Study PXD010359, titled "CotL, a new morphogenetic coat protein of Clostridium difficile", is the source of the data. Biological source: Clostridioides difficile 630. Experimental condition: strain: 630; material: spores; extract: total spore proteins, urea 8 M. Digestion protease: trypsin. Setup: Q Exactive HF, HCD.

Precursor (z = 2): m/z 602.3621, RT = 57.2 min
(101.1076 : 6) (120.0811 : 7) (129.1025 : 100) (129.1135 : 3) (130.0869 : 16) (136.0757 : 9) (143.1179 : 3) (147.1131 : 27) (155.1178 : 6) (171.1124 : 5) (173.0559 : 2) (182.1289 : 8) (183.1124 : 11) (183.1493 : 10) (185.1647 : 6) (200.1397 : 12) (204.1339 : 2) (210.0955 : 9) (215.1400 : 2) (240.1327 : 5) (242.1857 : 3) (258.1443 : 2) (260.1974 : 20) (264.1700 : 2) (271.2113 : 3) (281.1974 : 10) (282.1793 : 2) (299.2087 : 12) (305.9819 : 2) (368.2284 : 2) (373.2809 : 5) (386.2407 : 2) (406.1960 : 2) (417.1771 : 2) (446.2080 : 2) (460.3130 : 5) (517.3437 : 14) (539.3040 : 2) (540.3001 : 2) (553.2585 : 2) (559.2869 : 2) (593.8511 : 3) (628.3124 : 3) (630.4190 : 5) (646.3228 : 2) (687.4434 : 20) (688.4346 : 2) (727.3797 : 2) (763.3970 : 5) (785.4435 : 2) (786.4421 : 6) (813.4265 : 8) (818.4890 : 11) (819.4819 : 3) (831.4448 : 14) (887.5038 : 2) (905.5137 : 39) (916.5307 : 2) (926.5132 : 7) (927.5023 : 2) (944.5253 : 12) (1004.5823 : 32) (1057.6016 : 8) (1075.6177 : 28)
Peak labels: 147.1131 [y1 +K]; 260.1974 [y2 +L]; 373.2809 [y3 +I]; 460.3130 [y4 +S]; 630.4190 [y6 +IG]; 687.4434 [y7 +G]; 818.4890 [y8 +M]; 905.5137 [y9 +S]; 1004.5823 [y10 +V]; 1075.6177 [y11 +A]; 200.1397 [b2 +KA]; 299.2087 [b3 +V]; 386.2407 [b4 +S]; 831.4448 [b9]; 944.5253 [b10 +I]; 1057.6016 [b11 +L]; 129.1025 [y1-H2O]; 130.0869 [y1-NH3]; 242.1857 [y2-H2O]; 887.5038 [y9-H2O]; 182.1289 [b2-H2O]; 183.1124 [b2-NH3]; 281.1974 [b3-H2O]; 282.1793 [b3-NH3]; 368.2284 [b4-H2O]; 727.3797 [b8-NH3]; 813.4265 [b9-H2O]; 926.5132 [b10-H2O]; 927.5023 [b10-NH3]; 101.1076 [a1]; 271.2113 [a3]; 916.5307 [a10]; 593.8511 [precursor-NH3²⁺]; 143.1179 [internal AV-CO]; 171.1124 [internal AV]; 240.1327 [internal AVS-H2O]; 258.1443 [internal AVS]
Top candidate: KAVSMGIGSILK (99%)
Molecular formula: C53H98N14O15S; Error: +3.3 ppm; Protein's organism: Clostridioides difficile; Neutral mass: 1202.710 Da; Order not fixed by the main ion series: I7-G8